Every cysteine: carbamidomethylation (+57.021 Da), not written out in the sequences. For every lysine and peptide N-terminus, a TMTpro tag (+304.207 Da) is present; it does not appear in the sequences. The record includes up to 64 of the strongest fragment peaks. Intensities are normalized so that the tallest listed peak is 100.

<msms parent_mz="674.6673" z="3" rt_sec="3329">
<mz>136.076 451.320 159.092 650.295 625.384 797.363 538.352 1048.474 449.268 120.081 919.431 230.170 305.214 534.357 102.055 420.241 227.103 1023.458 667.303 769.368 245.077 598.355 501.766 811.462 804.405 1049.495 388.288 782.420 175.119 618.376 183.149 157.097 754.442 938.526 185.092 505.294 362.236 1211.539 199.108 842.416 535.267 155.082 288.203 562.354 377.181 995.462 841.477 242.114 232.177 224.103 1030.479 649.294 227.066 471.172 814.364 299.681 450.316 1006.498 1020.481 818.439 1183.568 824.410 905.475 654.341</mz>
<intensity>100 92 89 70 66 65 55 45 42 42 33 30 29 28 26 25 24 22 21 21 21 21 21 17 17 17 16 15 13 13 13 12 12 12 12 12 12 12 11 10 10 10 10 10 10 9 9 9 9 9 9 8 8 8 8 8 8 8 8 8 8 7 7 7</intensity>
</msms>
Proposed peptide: GSPEEDEYWSSK
Reliability: almost certain
Other possibilities: none
Bonds covered: 9 of 11 | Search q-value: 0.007 | Observed mass: 2020.980 Da | Order not shown by the fragments: P3-E5
Peak annotations: 102.055 imm(E); 136.076 imm(Y); 157.097 internal SP-CO; 159.092 imm(W); 185.092 internal SP; 199.108 internal PE-CO; 227.066 internal ED-H2O; 227.103 internal PE; 245.077 internal ED; 305.214 whole tag; 362.236 b1; 449.268 b2; 451.320 y1; 471.172 internal PEED; 538.352 y2; 625.384 y3; 804.405 b5; 811.462 y4; 919.431 b6; 1020.481 a7; 1048.474 b7; 1211.539 b8
Likely interfering peptide: GYESTMGPIDESK (3+), giving 654.341 b3; 782.420 y4; 842.416 b5; 1030.479 b7

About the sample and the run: Species of origin: Arabidopsis thaliana. Proteolysis was carried out with trypsin. For these measurements the instrument was Q Exactive HF and fragmentation was done by HCD.